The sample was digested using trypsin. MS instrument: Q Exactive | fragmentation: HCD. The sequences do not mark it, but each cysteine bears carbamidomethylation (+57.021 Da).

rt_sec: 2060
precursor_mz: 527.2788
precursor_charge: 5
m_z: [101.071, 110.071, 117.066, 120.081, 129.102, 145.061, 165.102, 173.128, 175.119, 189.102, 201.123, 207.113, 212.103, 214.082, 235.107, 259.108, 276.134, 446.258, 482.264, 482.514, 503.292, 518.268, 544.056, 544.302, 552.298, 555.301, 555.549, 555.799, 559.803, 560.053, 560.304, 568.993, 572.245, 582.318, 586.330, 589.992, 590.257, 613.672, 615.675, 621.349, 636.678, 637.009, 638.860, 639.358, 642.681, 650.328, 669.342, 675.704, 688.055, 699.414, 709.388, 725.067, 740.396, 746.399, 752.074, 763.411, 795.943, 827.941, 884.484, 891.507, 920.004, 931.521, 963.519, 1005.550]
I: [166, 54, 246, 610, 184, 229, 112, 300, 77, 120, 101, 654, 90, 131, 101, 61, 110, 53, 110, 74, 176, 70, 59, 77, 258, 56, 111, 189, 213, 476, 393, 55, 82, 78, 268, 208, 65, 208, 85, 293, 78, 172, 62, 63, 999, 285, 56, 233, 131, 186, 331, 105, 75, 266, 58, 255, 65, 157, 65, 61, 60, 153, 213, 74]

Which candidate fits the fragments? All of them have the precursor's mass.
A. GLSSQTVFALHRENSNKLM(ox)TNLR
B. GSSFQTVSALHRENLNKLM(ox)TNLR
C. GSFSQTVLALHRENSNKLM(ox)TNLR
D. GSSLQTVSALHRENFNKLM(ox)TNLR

GSSFQTVSALHRENLNKLM(ox)TNLR, candidate B. b and y ions that find a matching peak: 8 for A, 19 for B, 14 for C and 8 for D.

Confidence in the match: confident
Marked peaks: 101.071 (imm(Q)); 110.071 (imm(H)); 117.066 (a2); 120.081 (imm(F)); 145.061 (b2); 173.128 (TV-CO internal); 175.119 (y1); 201.123 (TV internal); 207.113 (SF-CO internal); 214.082 (b3-H2O); 235.107 (SF internal); 276.134 (FQ internal); 446.258 (y7 2+); 503.292 (y4); 552.298 (y13 3+); 586.330 (y5-CH4SO); 589.992 (y14 3+); 590.257 (b6-H2O); 613.672 (y15 3+); 642.681 (y16 3+); 650.328 (y5); 675.704 (y17 3+); 699.414 (y6-CH4SO); 709.388 (y18 3+); 752.074 (y19 3+); 763.411 (y6); 795.943 (y13-CH4SO 2+); 827.941 (y13 2+); 884.484 (y14 2+); 891.507 (y7); 920.004 (y15 2+); 931.521 (y16-CH4SO 2+); 963.519 (y16 2+); 1005.550 (y8)